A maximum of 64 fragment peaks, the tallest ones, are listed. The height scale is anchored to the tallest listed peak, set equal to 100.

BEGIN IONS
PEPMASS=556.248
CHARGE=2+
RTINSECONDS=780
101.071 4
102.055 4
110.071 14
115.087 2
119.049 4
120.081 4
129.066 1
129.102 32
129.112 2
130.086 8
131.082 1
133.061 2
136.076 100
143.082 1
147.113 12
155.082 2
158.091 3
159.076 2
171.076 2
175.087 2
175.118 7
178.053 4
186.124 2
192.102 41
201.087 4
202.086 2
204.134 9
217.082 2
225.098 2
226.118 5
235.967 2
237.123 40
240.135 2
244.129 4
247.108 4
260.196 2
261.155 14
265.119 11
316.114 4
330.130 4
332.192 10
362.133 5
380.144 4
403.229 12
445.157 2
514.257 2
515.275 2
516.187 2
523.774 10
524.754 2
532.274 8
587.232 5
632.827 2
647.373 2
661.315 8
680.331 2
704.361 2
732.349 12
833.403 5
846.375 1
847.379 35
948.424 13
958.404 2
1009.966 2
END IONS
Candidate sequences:
1. YTDAEEAANK (99%)
Mods: none; Monoisotopic mass: 1110.4829 Da; Cleavages seen: 9 of 9; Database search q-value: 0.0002
Peak annotations:
| m/z | ion |
|---|---|
| 136.076 | imm. Y |
| 237.123 | a2+ |
| 847.379 | y8+ |
| 129.102 | y1-H2O+ |
| 261.155 | y2+ |
| 948.424 | y9+ |
| 147.113 | y1+ |
| 403.229 | y4+ |
| 732.349 | y7+ |
| 265.119 | b2+ |
| 332.192 | y3+ |
| 130.086 | y1-NH3+ |
| 532.274 | y5+ |
| 661.315 | y6+ |
| 362.133 | b3-H2O+ |
| 330.130 | internal AEE |
| 247.108 | b2-H2O+ |
| 201.087 | internal AE |
| 316.114 | internal DAE |
| 244.129 | y2-NH3+ |
| 380.144 | b3+ |
| 102.055 | imm. E |
| 115.087 | internal AA-CO |
| 217.082 | internal TD |
| 514.257 | y5-H2O+ |
| 445.157 | internal DAEE |
| 143.082 | internal AA |

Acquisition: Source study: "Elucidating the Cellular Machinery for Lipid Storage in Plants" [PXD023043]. Organism: Nicotiana benthamiana. Recorded for this sample: material: leaf GFP affinity capture eluate; extract: GFP-Trap pull-down, in-gel trypsin digest. Proteins were digested with trypsin. Acquisition was done on Q Exactive.